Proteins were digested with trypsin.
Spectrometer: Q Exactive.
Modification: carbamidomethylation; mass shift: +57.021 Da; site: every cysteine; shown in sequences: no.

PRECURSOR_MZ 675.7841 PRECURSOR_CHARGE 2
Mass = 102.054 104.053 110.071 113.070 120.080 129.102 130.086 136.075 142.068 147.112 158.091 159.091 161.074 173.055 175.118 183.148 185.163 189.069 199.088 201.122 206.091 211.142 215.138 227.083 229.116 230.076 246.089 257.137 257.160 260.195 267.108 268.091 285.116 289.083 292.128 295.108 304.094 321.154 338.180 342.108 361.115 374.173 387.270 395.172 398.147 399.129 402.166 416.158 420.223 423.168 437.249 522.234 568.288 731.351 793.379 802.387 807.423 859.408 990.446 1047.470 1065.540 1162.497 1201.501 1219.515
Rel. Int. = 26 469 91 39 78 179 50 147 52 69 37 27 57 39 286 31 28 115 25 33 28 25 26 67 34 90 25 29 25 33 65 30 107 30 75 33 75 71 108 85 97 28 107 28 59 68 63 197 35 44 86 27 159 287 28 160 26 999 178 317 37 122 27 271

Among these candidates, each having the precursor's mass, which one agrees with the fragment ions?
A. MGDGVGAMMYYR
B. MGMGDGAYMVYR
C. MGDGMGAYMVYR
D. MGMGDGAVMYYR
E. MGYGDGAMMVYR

Answer: C
b and y ions matched in the spectrum: 9 for A, 10 for B, 14 for C, 8 for D and 7 for E.

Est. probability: 99%
Ion assignments: 104.053 is Imm-M, 136.075 is Imm-Y, 158.091 is y_1-NH3, 161.074 is a_2, 173.055 is int GD, 175.118 is y_1, 189.069 is b_2, 230.076 is int GDG, 246.089 is int GMG, 292.128 is int GAY, 295.108 is int YM, 304.094 is b_3, 321.154 is y_2-NH3, 338.180 is y_2, 361.115 is b_4, 420.223 is y_3-NH3, 423.168 is int MGAY, 437.249 is y_3, 568.288 is y_4, 731.351 is y_5, 802.387 is y_6, 859.408 is y_7, 990.446 is y_8, 1047.470 is y_9, 1162.497 is y_10, 1201.501 is y_11-H2O, 1219.515 is y_11